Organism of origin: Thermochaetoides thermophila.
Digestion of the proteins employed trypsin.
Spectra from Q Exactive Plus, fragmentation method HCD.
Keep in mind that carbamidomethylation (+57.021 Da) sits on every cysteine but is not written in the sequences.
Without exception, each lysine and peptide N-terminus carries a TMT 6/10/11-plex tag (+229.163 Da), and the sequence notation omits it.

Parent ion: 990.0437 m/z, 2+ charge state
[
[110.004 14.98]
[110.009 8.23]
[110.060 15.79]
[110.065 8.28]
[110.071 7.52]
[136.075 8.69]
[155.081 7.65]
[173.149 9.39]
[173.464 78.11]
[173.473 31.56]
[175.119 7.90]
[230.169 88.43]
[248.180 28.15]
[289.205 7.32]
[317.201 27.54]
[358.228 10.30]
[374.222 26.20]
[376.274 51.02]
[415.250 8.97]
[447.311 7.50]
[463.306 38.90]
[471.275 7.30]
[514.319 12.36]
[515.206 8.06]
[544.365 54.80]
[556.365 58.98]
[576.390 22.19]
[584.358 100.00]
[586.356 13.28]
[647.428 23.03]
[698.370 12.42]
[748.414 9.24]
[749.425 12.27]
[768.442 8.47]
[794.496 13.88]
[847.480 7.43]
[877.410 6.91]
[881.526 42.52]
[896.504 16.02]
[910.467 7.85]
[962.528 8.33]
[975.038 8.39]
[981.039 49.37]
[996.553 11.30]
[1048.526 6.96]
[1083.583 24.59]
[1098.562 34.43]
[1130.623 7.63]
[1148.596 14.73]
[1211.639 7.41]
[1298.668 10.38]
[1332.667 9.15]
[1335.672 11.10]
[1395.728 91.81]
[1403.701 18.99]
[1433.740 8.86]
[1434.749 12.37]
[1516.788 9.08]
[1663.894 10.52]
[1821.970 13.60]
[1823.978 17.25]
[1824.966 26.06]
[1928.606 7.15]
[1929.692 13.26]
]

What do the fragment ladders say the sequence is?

Neutral precursor mass: 1978.073 Da, from m/z 990.0437 at charge 2+.

y series | from C-terminus | start H2O + H+ (19.018):
y1 376.274: +357.256 = K(+229.16)
y2 463.306: +87.032 = S
y3 576.390: +113.084 = L/I
y4 647.428: +71.038 = A
y5 794.496: +147.068 = F
y6 881.526: +87.030 = S
y7 996.553: +115.027 = D
y8 1083.583: +87.030 = S
y9 1211.639: +128.056 = Q
y10 1298.668: +87.029 = S
y11 1395.728: +97.060 = P
Going from the last y ion to the whole peptide (MH+): 583.35 = residues not identified by this step

b series, N-terminal end first, starting from the mass of a proton (1.007):
b1 317.201: +316.194 = S with the terminal +229.16
b2 374.222: +57.021 = G
b3 471.275: +97.053 = P
b4 584.358: +113.083 = L/I
b6 768.442: +184.084 = a gap that could be P + S
b7 896.504: +128.062 = Q
b9 1098.562: +202.058 = a gap that could be A + M, or D + S
b11 1332.667: +234.105 = a gap that could be A + Y, or F + S, or H + P
b12 1403.701: +71.034 = A
b13 1516.788: +113.087 = L/I
The last b ion falls 444.28 short of MH+ minus water, which corresponds to a gap that could be K(+229.16) + S

For the matched peptide, SGPLPSQSDSFALSK, the calculated mass is 1978.078 Da. Caveat: nothing in these steps tells L from I.

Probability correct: 99%
Annotation: 155.081 is int. GP | 230.169 is intact tag | 289.205 is a1 | 317.201 is b1 | 374.222 is b2 | 376.274 is y1 | 463.306 is y2 | 471.275 is b3 | 515.206 is int. PSQSD | 556.365 is a4 | 576.390 is y3 | 584.358 is b4 | 647.428 is y4 | 698.370 is y11²⁺ | 768.442 is b6 | 794.496 is y5 | 881.526 is y6 | 896.504 is b7 | 981.039 is precursor-H2O²⁺ | 996.553 is y7 | 1083.583 is y8 | 1098.562 is b9 | 1211.639 is y9 | 1298.668 is y10 | 1332.667 is b11 | 1395.728 is y11 | 1403.701 is b12 | 1516.788 is b13